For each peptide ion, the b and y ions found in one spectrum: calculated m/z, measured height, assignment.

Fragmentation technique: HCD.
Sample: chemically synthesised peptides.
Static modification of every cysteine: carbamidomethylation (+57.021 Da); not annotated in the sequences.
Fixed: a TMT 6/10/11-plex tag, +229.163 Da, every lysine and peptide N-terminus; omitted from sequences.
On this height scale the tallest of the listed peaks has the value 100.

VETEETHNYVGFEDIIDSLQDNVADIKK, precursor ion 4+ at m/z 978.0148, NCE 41
329.239 = 9 [b1]
367.270 = 1 [y2++]
376.276 = 27 [y1]
423.812 = 22 [y3++]
458.281 = 9 [b2]
481.326 = 3 [y4++]
516.845 = 3 [y5++]
528.264 = 40 [b7++]
559.329 = 7 [b3]
566.379 = 3 [y6++]
585.285 = 100 [b8++]
623.400 = 12 [y7++]
666.817 = 31 [b9++]
680.914 = 3 [y8++]
688.371 = 20 [b4]
716.351 = 8 [b10++]
733.534 = 14 [y2]
744.862 = 4 [b11++]
801.485 = 3 [y10++]
817.414 = 37 [b5]
845.001 = 7 [y11++]
846.618 = 21 [y3]
882.918 = 2 [b13++]
902.514 = 3 [y12++]
918.462 = 48 [b6]
940.431 = 8 [b14++]
959.057 = 3 [y13++]
961.645 = 7 [y4]
1032.682 = 11 [y5]
1055.521 = 4 [b7]
1131.750 = 4 [y6]
1169.564 = 3 [b8]
1245.793 = 4 [y7]
1360.820 = 3 [y8]

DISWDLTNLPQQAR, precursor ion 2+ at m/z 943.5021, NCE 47
175.119 = 26 [y1]
246.156 = 4 [y2]
345.197 = 100 [b1]
374.215 = 4 [y3]
458.281 = 18 [b2]
545.313 = 18 [b3]
599.326 = 14 [y5]
712.410 = 4 [y6]
731.393 = 4 [b4]
826.453 = 2 [y7]
846.419 = 33 [b5]
959.504 = 3 [b6]
1040.585 = 6 [y9]
1060.551 = 1 [b7]

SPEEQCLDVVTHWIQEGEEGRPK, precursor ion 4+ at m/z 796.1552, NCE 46
237.168 = 7 [y2++]
317.202 = 75 [b1]
343.729 = 19 [y4++]
376.276 = 68 [y1]
408.250 = 9 [y5++]
414.255 = 4 [b2]
473.328 = 100 [y2]
501.283 = 13 [y7++]
543.298 = 98 [b3]
565.804 = 4 [y8++]
629.833 = 17 [y9++]
672.340 = 97 [b4]
686.451 = 9 [y4]
779.415 = 21 [y11++]
800.399 = 80 [b5]
815.494 = 15 [y5]
847.944 = 6 [y12++]
898.468 = 3 [y13++]
960.429 = 27 [b6]
1001.558 = 31 [y7]
1073.513 = 7 [b7]
1130.600 = 18 [y8]
1188.540 = 65 [b8]
1258.659 = 24 [y9]
1287.609 = 9 [b9]
1371.743 = 23 [y10]
1403.669 = 4 [b22++]
1557.822 = 12 [y11]

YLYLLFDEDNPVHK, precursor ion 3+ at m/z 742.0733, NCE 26
257.171 = 44 [y2++]
306.705 = 3 [y3++]
355.232 = 100 [y4++]
376.276 = 55 [y1]
393.234 = 8 [b1]
412.253 = 97 [y5++]
469.766 = 28 [y6++]
506.318 = 10 [b2]
513.335 = 86 [y2]
534.288 = 46 [y7++]
591.801 = 8 [y8++]
612.403 = 18 [y3]
665.335 = 12 [y9++]
669.381 = 15 [b3]
709.456 = 49 [y4]
721.878 = 7 [y10++]
778.420 = 6 [y11++]
782.465 = 33 [b4]
823.499 = 7 [y5]
859.951 = 8 [y12++]
895.549 = 44 [b5]
916.493 = 9 [y13++]
924.972 = 29 [b13++]
938.526 = 6 [y6]
1042.617 = 19 [b6]
1067.568 = 2 [y7]
1157.644 = 24 [b7]
1182.595 = 5 [y8]
1286.687 = 9 [b8]
1329.664 = 2 [y9]
1401.714 = 28 [b9]
1515.757 = 26 [b10]
1711.878 = 5 [b12]

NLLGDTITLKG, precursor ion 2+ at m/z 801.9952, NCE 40
344.213 = 100 [b1]
431.284 = 13 [y6++]
433.297 = 41 [y2]
457.297 = 84 [b2]
546.381 = 25 [y3]
570.381 = 45 [b3]
627.403 = 13 [b4]
647.429 = 52 [y4]
742.430 = 77 [b5]
760.513 = 12 [y5]
764.479 = 4 [b10++]
843.477 = 37 [b6]
861.561 = 33 [y6]
956.561 = 20 [b7]
976.588 = 8 [y7]
1033.609 = 29 [y8]
1057.609 = 17 [b8]
1146.693 = 17 [y9]
1170.693 = 5 [b9]
1259.777 = 5 [y10]

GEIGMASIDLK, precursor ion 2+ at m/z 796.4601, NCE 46
287.192 = 32 [b1]
376.276 = 29 [y1]
416.234 = 100 [b2]
489.360 = 36 [y2]
529.318 = 24 [b3]
586.340 = 60 [b4]
604.387 = 8 [y3]
717.380 = 31 [b5]
788.417 = 16 [b6]
804.503 = 3 [y5]
875.449 = 9 [b7]
1063.602 = 1 [y8]
1103.560 = 6 [b9]

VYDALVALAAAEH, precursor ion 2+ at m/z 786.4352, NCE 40
156.077 = 100 [y1]
285.119 = 11 [y2]
329.239 = 17 [b1]
356.156 = 9 [y3]
427.194 = 5 [y4]
492.302 = 5 [b2]
498.231 = 3 [y5]
607.329 = 31 [b3]
678.366 = 35 [b4]
791.450 = 47 [b5]
890.518 = 18 [b6]
961.556 = 15 [b7]
1074.640 = 2 [b8]

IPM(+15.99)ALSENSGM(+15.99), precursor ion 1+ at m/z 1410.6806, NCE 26
343.254 = 24 [b1]
440.307 = 1 [b2]
587.342 = 4 [b3]
640.224 = 4 [y6]
658.380 = 8 [b4]
753.308 = 2 [y7]
771.464 = 23 [b5]
824.345 = 3 [y8]
858.496 = 9 [b6]
987.538 = 18 [b7]
1068.434 = 100 [y10]
1101.581 = 13 [b8]
1188.613 = 13 [b9]
1245.635 = 11 [b10]

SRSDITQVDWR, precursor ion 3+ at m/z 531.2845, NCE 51
175.119 = 63 [y1]
237.155 = 14 [b2++]
280.671 = 4 [b3++]
317.202 = 8 [b1]
338.185 = 67 [b4++]
361.198 = 100 [y2]
394.727 = 3 [b5++]
445.251 = 3 [b6++]
473.303 = 1 [b2]
476.225 = 4 [y3]
509.280 = 3 [b7++]
560.335 = 2 [b3]
675.362 = 14 [b4]
703.352 = 2 [y5]
804.400 = 3 [y6]
889.494 = 2 [b6]
1017.553 = 1 [b7]